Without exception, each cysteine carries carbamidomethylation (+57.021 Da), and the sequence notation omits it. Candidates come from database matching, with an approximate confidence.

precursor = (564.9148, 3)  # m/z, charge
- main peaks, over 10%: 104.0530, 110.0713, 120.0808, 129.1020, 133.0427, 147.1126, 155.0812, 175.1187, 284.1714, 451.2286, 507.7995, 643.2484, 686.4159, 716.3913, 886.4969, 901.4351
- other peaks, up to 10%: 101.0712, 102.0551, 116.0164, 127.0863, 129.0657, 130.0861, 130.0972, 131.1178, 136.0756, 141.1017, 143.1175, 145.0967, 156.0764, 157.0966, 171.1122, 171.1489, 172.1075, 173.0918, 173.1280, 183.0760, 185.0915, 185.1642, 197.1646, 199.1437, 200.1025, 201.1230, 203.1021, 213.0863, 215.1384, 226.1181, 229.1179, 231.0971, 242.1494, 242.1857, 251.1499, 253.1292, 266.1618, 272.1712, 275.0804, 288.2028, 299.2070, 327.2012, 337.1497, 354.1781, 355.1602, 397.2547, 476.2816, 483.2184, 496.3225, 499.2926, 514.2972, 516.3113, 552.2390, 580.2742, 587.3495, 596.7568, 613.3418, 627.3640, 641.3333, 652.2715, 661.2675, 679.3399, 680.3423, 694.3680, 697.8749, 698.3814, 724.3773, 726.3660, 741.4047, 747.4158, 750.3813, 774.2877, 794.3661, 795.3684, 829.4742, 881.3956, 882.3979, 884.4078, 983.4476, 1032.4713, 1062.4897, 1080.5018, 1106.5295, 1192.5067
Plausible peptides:
1) QAATECMCNMVLHK (very strong, 99%)
PTMs: only the fixed ones; Formula: C67H113N21O22S4; Theoretical neutral mass: 1691.7252 Da; Precursor mass error: -1.5 ppm; Backbone bonds with an ion: 10 of 13; Protein: Protein unc-45 homolog B (UNC45B, Q8IWX7); Protein's organism: Homo sapiens; Order taken from the database: Q1-A2, A3-E5
Peaks accounted for: {"101.07": "a1", "102.06": "E immonium", "104.05": "M immonium", "110.07": "H immonium", "129.10": "y1-H2O", "130.09": "y1-NH3", "133.04": "C(cam) immonium", "147.11": "y1", "172.11": "a2", "183.08": "b2-NH3", "200.10": "b2", "253.13": "b3-H2O", "266.16": "y2-H2O", "284.17": "y2", "354.18": "b4-H2O", "355.16": "b4-NH3", "397.25": "y3", "483.22": "b5-H2O", "496.32": "y4", "596.76": "y9++", "627.36": "y5", "643.25": "b6-H2O", "652.27": "y10-H2O++", "724.38": "y6-NH3", "741.40": "y6", "774.29": "b7-H2O", "884.41": "y7-NH3", "901.44": "y7", "1032.47": "y8", "1192.51": "y9"}
Another precursor seems to contribute: LKGLEAEVLR [z=2] - y1 175.12, b2 242.19, y2 288.20, b3 299.21, y4 516.31, y5 587.35, y6 716.39, y7 829.47, y8 886.50

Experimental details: Sample origin: Homo sapiens. Experimental condition: material: right atrium biopsy; clinical group: mitral valve regurgitation; fraction: 12. enzyme=trypsin. Spectra were acquired by HCD fragmentation; the instrument was Q Exactive.